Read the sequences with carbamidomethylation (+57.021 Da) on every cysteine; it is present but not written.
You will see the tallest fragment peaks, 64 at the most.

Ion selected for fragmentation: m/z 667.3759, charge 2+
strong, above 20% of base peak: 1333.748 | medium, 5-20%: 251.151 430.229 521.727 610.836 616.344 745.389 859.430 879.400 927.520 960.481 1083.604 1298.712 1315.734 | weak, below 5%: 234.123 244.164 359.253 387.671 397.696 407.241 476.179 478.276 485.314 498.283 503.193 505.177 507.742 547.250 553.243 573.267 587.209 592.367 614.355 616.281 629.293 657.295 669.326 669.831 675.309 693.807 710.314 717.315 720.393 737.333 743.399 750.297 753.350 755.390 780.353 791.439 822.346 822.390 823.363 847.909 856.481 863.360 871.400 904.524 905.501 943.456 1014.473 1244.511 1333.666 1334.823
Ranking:
1. LHGVALEALPADK | 0.99
Modifications: none; Formula: C60H100N16O18; Calculated monoisotopic mass: 1332.7402 Da; Bond coverage: 8 of 12; Taxon: Caulobacter vibrioides; Residues whose order the peaks leave open: G3-V4, P10-K13
Ions assigned: 251.151 is b2 | 407.241 is b4 | 430.229 is y4 | 478.276 is b5 | 610.836 is y12²⁺ | 614.355 is y6 | 720.393 is b7 | 743.399 is y7 | 791.439 is b8 | 856.481 is y8 | 904.524 is b9 | 927.520 is y9 | 1083.604 is y11 | 1333.748 is precursor
Probably co-isolated: AAM(+15.99)KEQFGYTNEMQIPK/3 at m/z 667.98, with 244.164 is y2 | 675.309 is b6 | 745.389 is y6 | 859.430 is y7 | 879.400 is b8 | 960.481 is y8

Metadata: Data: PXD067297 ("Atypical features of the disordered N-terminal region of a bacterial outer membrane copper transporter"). The biological source of the sample is Caulobacter vibrioides NA1000. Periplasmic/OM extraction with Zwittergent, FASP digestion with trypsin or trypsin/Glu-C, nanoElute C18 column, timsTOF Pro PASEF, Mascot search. Sample details: strain: NA1000; medium: PYE. Enzymatic digestion was performed using trypsin. Data were collected on timsTOF Pro.